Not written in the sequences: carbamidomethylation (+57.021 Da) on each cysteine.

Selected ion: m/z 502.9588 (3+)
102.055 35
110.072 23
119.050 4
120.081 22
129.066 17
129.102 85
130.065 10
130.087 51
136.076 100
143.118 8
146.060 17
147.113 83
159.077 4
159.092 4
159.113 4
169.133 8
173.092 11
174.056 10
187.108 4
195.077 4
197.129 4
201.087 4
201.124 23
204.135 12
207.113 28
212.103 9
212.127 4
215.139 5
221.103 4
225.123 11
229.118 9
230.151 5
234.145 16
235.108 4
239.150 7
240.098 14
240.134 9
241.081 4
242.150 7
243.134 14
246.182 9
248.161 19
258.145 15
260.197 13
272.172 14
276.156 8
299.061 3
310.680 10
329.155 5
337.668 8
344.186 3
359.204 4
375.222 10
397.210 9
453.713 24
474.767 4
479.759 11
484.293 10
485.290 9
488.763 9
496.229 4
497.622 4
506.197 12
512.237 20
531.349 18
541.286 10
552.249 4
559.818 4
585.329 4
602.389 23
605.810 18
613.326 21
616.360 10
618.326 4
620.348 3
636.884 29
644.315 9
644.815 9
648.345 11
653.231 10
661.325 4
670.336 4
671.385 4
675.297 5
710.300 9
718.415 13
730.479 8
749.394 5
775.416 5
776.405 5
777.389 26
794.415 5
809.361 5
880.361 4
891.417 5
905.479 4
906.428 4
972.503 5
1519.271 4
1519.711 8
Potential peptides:
1) AYSRGLEKAGLLTK (very strong)
Molecular formula: C67H115N19O20 | Calculated monoisotopic mass: 1505.8566 Da | Error: -1.3 ppm | Matched intensity: 46% | Taxon: Homo sapiens
Fragment ions: 102.055 E immonium, 129.102 y(1)-H2O, 130.087 y(1)-NH3, 136.076 Y immonium, 147.113 y(1), 207.113 a(2), 230.151 y(2)-H2O, 235.108 b(2), 242.150 internal AGL, 248.161 y(2), 479.759 b(9)-H2O++, 488.763 b(9)++, 531.349 y(5), 602.389 y(6), 620.348 a(6), 636.884 y(12)++, 648.345 b(6), 718.415 y(13)++, 730.479 y(7), 749.394 a(7), 777.389 b(7), 905.479 b(8)

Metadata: The sample comes from Homo sapiens. Protease: trypsin. The fragmentation method was HCD.